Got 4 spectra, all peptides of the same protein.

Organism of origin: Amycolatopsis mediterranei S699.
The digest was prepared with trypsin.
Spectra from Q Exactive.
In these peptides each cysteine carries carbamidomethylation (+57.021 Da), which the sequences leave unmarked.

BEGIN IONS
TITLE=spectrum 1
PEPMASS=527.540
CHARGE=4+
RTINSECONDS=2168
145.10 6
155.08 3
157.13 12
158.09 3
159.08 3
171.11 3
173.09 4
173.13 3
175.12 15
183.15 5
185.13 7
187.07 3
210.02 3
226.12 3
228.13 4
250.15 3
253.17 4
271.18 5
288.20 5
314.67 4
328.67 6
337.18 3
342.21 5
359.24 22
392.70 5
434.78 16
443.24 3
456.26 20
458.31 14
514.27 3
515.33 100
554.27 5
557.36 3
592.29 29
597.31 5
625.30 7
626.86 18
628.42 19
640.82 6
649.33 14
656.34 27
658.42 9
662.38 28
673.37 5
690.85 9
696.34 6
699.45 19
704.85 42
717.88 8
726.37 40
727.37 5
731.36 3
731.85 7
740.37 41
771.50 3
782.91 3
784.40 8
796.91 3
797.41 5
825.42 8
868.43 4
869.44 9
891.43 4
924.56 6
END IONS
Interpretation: LRADAEQAGRDPQALGVALR - very strong, 99%
Peak identities: int(AL-28) = 157.13, y1-17 = 158.09, int(AD-28) = 159.08, int(LG) = 171.11, y1 = 175.12, int(AL) = 185.13, int(AD) = 187.07, int(PQ) = 226.12, int(GVA) = 228.13, b2-17 = 253.17, y2-17 = 271.18, y2 = 288.20, b6^2 = 328.67, y3-17 = 342.21, y3 = 359.24, b7^2 = 392.70, b4 = 456.26, y4 = 458.31, y5 = 515.33, b11^2 = 592.29, y12^2 = 626.86, b12^2 = 640.82, b6 = 656.34, y13^2 = 662.38, b13-17^2 = 696.34, y7 = 699.45, b13^2 = 704.85, b14-18^2 = 731.36, b14-17^2 = 731.85, b14^2 = 740.37, b7 = 784.40, b15^2 = 796.91, b15^2 M+1 = 797.41, b16^2 = 825.42, y9 = 924.56

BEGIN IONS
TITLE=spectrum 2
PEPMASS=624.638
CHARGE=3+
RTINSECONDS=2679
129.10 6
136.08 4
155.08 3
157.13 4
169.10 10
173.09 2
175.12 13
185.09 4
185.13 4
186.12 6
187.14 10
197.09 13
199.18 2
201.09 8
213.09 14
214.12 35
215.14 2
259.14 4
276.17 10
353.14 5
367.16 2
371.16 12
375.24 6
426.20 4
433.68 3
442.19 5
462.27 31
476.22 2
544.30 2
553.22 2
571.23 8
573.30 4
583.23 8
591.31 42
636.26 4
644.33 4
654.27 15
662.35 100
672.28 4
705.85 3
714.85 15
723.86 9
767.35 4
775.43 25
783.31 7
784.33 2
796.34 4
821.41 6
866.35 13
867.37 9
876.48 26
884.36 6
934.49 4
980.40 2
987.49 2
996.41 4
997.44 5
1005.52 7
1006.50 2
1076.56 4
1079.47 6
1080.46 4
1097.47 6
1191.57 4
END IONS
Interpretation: VNPDPGTDAETIAESVTR - very strong, 99%
Peak identities: int(PG) = 155.08, int(IA-28) = 157.13, int(AE-28) = 173.09, y1 = 175.12, int(PD-28) = 185.09, int(IA) = 185.13, a2 = 186.12, int(TI-28) = 187.14, b2-17 = 197.09, int(AE) = 201.09, int(PD) = 213.09, b2 = 214.12, int(TI) = 215.14, y2-17 = 259.14, y2 = 276.17, int(PDPG) = 367.16, int(DPGT) = 371.16, y3 = 375.24, b4 = 426.20, int(PGTDA) = 442.19, y4 = 462.27, int(PGTDAE) = 571.23, y5-18 = 573.30, int(PDPGTD) = 583.23, y5 = 591.31, y6-18 = 644.33, y6 = 662.35, y14-18^2 = 714.85, y14^2 = 723.86, y7 = 775.43, b8 = 796.34, y8 = 876.48, y9 = 1005.52, y10 = 1076.56, b11-18 = 1079.47, b11-17 = 1080.46, b11 = 1097.47

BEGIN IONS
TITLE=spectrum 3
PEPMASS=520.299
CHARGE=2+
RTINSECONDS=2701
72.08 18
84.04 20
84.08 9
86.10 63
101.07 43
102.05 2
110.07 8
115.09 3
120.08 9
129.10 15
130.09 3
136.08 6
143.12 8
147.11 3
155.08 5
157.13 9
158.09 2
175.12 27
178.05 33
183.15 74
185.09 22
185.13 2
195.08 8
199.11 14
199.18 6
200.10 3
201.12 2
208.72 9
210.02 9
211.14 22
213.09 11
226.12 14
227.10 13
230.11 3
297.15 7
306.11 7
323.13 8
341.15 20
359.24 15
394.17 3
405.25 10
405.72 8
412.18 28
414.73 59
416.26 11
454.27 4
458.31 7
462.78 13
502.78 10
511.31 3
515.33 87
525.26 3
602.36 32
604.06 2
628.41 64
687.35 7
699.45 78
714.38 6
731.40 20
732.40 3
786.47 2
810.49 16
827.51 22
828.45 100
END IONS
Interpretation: DPQALGVALR - very strong, 99%
Peak identities: Imm-V = 72.08, Imm-Q-17 = 84.04, Imm-L/I = 86.10, Imm-Q = 101.07, int(AL-28) = 157.13, y1-17 = 158.09, y1 = 175.12, a2 = 185.09, int(AL) = 185.13, b2-18 = 195.08, int(QA) = 200.10, b2 = 213.09, int(PQ) = 226.12, int(PQA) = 297.15, b3-18 = 323.13, b3 = 341.15, y3 = 359.24, b4-18 = 394.17, b4 = 412.18, y9-17^2 = 454.27, y4 = 458.31, y9^2 = 462.78, y5 = 515.33, b5 = 525.26, y6 = 628.41, y7 = 699.45, y8-17 = 810.49, y8 = 827.51

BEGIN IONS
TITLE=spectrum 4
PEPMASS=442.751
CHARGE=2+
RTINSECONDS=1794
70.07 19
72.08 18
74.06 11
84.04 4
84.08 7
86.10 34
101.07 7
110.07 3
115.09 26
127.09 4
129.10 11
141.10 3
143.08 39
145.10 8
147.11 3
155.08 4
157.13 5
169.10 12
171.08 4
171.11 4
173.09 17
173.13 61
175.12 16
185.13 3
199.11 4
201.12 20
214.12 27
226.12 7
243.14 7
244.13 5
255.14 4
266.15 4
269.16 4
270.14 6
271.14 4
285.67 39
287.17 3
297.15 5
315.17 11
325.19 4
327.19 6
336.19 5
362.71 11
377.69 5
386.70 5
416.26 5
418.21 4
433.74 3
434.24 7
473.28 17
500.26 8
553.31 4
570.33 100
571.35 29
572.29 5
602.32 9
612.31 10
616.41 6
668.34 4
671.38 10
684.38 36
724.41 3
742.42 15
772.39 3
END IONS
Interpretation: AAATPGGIAR - very strong, 99%
Peak identities: Imm-P = 70.07, Imm-T = 74.06, Imm-L/I = 86.10, a2 = 115.09, int(PG-28) = 127.09, b2 = 143.08, int(AT-28) = 145.10, int(PG) = 155.08, int(IA-28) = 157.13, int(GI) = 171.11, int(AT) = 173.09, y1 = 175.12, int(IA) = 185.13, int(TP) = 199.11, b3 = 214.12, int(AAT-18) = 226.12, int(AAT) = 244.13, int(ATP) = 270.14, y6^2 = 285.67, a4 = 287.17, b4-18 = 297.15, b4 = 315.17, int(PGGI) = 325.19, y7-18^2 = 327.19, y7^2 = 336.19, y8-18^2 = 362.71, y4 = 416.26, parent-18^2 = 433.74, parent-17^2 = 434.24, y5 = 473.28, y6-17 = 553.31, y6 = 570.33, y7 = 671.38, y8-18 = 724.41, y8 = 742.42

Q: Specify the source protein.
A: Monooxygenase (RAM_07135, A0A9R0NSQ1).

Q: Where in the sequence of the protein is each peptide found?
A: AAATPGGIAR (13-22), LRADAEQAGRDPQALGVALR (222-241), DPQALGVALR (232-241), VNPDPGTDAETIAESVTR (242-259).

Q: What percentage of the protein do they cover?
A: That is 48 of 297 residues, so 16%.